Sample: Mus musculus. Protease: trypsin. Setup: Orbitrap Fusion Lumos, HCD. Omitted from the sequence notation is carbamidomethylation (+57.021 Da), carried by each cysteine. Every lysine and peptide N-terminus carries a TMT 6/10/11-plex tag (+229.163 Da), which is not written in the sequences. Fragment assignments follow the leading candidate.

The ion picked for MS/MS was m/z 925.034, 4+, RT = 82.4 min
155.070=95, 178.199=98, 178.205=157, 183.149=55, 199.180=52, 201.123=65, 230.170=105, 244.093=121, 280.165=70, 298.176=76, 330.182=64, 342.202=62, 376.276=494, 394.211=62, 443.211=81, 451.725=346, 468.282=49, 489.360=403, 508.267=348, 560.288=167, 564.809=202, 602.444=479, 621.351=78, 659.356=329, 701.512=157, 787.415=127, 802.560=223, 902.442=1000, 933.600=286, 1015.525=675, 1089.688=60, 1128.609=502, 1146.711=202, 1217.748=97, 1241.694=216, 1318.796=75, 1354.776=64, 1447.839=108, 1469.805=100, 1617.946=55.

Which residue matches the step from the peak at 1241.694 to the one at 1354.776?
The two peaks differ by 113.082; this matches leucine or isoleucine (L/I), residue mass 113.084.

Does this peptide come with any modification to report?
No modifications to list.

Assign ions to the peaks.
201.123 (internal-VT); 230.170 (intact tag); 244.093 (internal-EN); 280.165 (internal-VTP-H2O); 298.176 (internal-VTP); 342.202 (internal-DLL); 376.276 (y1+); 468.282 (internal-PLSLG); 489.360 (y2+); 560.288 (b3+); 602.444 (y3+); 659.356 (b4+); 701.512 (y4+); 787.415 (b5+); 802.560 (y5+); 902.442 (b6+); 933.600 (y6+); 1015.525 (b7+); 1089.688 (y8+); 1128.609 (b8+); 1146.711 (y9+); 1217.748 (y10+); 1241.694 (b9+); 1318.796 (y11+); 1354.776 (b10+); 1447.839 (y12+); 1469.805 (b11+); 1617.946 (y14+)

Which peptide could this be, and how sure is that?
SENVQDLLLLDVTPLSLGIETAGGVMTVLIK, probability 99%

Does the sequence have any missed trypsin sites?
The peptide contains none.

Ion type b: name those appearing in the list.
b3, b4, b5, b6, b7, b8, b9, b10 and b11.